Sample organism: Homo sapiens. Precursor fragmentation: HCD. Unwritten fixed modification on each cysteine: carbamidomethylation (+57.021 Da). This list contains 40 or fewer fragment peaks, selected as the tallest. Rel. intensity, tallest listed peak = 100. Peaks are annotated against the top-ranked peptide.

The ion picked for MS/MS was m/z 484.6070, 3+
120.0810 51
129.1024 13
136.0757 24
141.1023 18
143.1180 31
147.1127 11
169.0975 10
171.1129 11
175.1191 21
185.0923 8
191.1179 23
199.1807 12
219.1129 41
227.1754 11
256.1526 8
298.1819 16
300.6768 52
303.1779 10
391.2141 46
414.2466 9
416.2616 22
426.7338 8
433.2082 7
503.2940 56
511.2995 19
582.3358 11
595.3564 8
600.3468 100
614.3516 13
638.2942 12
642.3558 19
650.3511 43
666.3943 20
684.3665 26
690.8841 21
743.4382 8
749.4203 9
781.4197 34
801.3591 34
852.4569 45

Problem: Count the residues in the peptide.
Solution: 13 amino acid residues.

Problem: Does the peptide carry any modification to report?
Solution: No, none.

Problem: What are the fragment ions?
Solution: 175.1191 (y_1), 303.1779 (y_2), 416.2616 (y_3), 503.2940 (y_4), 600.3468 (y_5), 300.6768 (y_5^2), 642.3558 (y_11^2), 690.8841 (y_12^2), 169.0975 (b_2), 666.3943 (b_6), 852.4569 (b_8), 426.7338 (b_8^2), 582.3358 (y_5-H2O), 141.1023 (a_2), 185.0923 (int(PS)), 595.3564 (int(PLRLD))

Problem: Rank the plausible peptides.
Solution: APLRLDADPSLQR
Probability: 0.95

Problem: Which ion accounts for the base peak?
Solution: For m/z 600.3468, the assignment is y_5: the last 5 residues (PSLQR), charge 1+.

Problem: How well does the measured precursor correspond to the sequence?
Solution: Using the theoretical m/z of 484.6037, one obtains an error of +6.8 ppm.

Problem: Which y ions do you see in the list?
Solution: y1, y2, y3, y4, y5, y11 and y12.